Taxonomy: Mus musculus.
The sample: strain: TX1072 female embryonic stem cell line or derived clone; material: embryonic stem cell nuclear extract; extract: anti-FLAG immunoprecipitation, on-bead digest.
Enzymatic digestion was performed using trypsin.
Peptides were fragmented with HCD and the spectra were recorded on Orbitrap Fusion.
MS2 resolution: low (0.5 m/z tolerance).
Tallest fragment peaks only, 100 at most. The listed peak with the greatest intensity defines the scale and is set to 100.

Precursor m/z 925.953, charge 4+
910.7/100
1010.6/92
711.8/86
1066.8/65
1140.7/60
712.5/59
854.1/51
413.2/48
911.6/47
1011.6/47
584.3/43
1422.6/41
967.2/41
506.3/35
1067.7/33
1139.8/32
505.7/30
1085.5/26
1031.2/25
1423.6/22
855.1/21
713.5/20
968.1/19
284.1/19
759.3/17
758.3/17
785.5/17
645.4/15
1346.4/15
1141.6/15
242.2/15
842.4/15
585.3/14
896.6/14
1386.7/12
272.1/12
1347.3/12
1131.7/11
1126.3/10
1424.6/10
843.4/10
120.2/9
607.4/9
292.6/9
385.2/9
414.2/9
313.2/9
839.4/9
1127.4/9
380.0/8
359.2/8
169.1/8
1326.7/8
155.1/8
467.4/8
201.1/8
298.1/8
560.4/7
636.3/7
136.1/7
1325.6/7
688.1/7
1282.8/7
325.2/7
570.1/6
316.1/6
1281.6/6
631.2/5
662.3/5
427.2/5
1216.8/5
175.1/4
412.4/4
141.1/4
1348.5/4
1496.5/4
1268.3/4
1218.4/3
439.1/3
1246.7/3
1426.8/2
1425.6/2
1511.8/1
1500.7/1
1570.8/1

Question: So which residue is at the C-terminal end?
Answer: R = arginine.

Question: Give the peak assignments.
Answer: 910.7: b17(2+), 1010.6: y9, 711.8: b20(3+) or y13(2+), 1066.8: b20(2+), 854.1: b16(2+), 1011.6: y9 iso1, 584.3: y5, 1422.6: y13, 967.2: b18(2+), 1139.8: y10, 505.7: y9(2+), 1085.5: b10, 1031.2: b19(2+), 1423.6: y13 iso1, 785.5: y14(2+), 645.4: b18(3+), 1346.4: b25(2+), 842.4: y7, 585.3: y5 iso1, 896.6: y8-NH3, 272.1: y2, 843.4: y7 iso1, 120.2: F immonium, 607.4: b17(3+), 292.6: y5(2+), 359.2: y3, 201.1: a2, 1325.6: y12, 1281.6: b24(2+), 631.2: b6, 175.1: y1, 1496.5: b14

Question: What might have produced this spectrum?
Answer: {"VECEGLHSETPKADPLILQAFPGEEPAEEPQSPR": "99%"}

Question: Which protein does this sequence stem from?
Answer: Rho GTPase-activating protein 11A (Arhgap11a, Q80Y19), residues 677 to 710.

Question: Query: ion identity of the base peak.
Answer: m/z 910.7 is labelled b17(2+), which refers to the first 17 residues (VECEGLHSETPKADPLI), charge 2+.

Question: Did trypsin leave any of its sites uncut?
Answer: 1 left uncut: after K12.